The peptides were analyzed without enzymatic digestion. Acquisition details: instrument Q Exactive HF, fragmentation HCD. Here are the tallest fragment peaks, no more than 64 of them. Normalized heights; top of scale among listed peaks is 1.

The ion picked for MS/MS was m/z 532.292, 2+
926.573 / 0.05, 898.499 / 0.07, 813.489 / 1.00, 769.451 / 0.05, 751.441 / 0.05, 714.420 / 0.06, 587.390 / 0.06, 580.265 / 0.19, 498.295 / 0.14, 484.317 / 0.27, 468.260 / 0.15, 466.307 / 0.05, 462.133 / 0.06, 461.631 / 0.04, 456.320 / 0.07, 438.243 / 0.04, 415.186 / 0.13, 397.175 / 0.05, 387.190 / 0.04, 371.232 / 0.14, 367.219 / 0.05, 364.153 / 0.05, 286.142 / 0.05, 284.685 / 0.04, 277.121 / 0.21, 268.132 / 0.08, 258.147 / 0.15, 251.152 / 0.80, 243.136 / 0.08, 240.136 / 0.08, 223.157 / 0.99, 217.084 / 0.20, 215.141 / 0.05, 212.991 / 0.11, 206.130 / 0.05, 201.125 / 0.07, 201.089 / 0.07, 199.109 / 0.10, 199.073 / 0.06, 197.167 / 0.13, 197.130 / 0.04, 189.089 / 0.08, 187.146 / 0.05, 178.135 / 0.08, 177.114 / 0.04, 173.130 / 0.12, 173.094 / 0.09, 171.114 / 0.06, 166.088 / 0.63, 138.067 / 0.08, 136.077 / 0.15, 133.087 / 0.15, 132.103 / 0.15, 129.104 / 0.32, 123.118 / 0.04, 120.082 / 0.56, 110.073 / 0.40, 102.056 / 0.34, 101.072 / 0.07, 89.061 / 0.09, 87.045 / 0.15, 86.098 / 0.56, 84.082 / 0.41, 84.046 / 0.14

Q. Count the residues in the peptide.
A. 9 residues long.

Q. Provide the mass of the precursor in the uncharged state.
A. Multiplying (m/z − 1.00728) by 2 gives a neutral mass of 1062.569 Da.

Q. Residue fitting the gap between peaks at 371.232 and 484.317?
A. gap=113.085; residue=leucine or isoleucine (L/I); residue mass=113.084

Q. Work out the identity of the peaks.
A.
y1	166.088
y5	580.265
b2	258.147
b3	371.232
b4	484.317
b7	769.451
b8	898.499
y2-H2O	277.121
y3-H2O	364.153
b2-H2O	240.136
b4-H2O	466.307
b7-H2O	751.441
a4	456.320
int. PTS-H2O	268.132
int. PTS	286.142
int. PTSE	415.186
imm. E-H2O	84.046
imm. K-NH3	84.082
imm. L/I	86.098
imm. E	102.056
imm. F	120.082

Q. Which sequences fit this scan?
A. {"KEIIPTSEF": "99%"}

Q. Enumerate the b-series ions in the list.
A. b2, b3, b4, b7 and b8.

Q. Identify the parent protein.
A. E3 ubiquitin-protein ligase TRIP12 (TRIP12, Q14669), residues 1495 to 1503.